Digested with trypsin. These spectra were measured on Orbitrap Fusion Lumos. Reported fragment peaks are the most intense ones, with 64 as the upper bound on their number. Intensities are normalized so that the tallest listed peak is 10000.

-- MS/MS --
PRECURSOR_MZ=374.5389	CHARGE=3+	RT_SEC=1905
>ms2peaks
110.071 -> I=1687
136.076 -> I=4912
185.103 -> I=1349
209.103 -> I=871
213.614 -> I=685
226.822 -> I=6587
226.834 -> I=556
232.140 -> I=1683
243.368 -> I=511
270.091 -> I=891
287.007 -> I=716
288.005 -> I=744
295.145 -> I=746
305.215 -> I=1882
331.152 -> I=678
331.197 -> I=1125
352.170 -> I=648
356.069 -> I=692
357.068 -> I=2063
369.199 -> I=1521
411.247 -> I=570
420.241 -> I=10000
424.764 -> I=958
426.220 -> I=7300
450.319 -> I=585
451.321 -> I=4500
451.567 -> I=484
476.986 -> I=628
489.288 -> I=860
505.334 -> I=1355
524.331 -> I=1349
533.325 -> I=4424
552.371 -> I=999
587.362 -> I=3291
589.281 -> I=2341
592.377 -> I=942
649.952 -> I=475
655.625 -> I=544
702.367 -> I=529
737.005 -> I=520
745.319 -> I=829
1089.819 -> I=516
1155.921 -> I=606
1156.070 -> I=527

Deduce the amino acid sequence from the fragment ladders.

In neutral form, the 3+ precursor at m/z 374.5389 has a mass of 1120.595 Da.

Here is the y series, read from the C-terminus and starting from water plus a proton (19.018):
y2 232.140: +213.122 = tentatively G + R, or N + V, order unknown
y3 369.199: +137.059 = H
y4 426.220: +57.021 = G
y5 589.281: +163.061 = Y
y6 702.367: +113.086 = L/I
From: last y ion; to: whole peptide (MH+); difference: 419.24 = D with the terminal +304.21

Series: b; read from: N-terminus; start: a proton (1.007):
b1 420.241: +419.234 = D with the terminal +304.21
b2 533.325: +113.084 = L/I

Partial sequence: (tmtpro)-DLYGH[gap 213.122]. Read L as L or I.

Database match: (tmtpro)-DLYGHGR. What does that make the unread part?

The gap of 213.122 is GR, calculated 213.123.
Peptide mass: 1120.595 Da (calculated).

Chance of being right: 99%
Fragment annotation: b1 at 420.241 | y4 at 426.220 | Imm-Y at 136.076 | b2 at 533.325 | y5 at 589.281 | intact tag at 305.215 | Imm-H at 110.071 | y2 at 232.140 | y3 at 369.199 | a2 at 505.334 | y3²⁺ at 185.103 | y5²⁺ at 295.145 | y4²⁺ at 213.614 | y3-NH3 at 352.170 | y6 at 702.367